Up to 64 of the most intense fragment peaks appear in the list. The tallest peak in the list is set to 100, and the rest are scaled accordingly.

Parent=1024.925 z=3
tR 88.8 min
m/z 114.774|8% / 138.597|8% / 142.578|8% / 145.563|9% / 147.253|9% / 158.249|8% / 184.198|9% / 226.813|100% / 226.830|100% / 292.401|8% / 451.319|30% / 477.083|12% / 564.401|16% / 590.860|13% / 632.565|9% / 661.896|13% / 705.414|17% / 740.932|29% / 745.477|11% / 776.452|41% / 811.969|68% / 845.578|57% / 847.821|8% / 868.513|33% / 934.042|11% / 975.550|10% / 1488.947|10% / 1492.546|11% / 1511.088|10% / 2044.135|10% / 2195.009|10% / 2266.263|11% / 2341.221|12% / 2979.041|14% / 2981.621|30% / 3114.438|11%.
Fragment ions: 451.319 [y1 +K(tmtpro)] | 564.401 [y2 +I] | 845.578 [y5 +PAI] | 590.860 [b5²⁺] | 661.896 [b7²⁺ +AA] | 705.414 [b8²⁺ +S] | 740.932 [b9²⁺ +A] | 776.452 [b10²⁺ +A] | 811.969 [b11²⁺ +A] | 868.513 [b12²⁺ +L] | 934.042 [b13²⁺ +M] | 975.550 [b14-H2O²⁺]
Likeliest peptide: (tmtpro)-NK(tmtpro)ITDAASAAALMTEMPAIIK(tmtpro) [almost certain, 99%]
Modifications: a TMTpro tag on the N-terminus, a TMTpro tag on K2 and a TMTpro tag on K21 | Chemical formula: C117[13C]21H237N27[15N]6O39S2 | Calculated mass: 3071.7544 Da | Cleavages seen: 11 of 20 | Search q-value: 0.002 | Observed mass: 3071.753 Da | Residues the ladder does not order: N1-D5, T14-M16, P17-I19

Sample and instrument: Proteolysis was carried out with trypsin. Instrument: Orbitrap Fusion Lumos.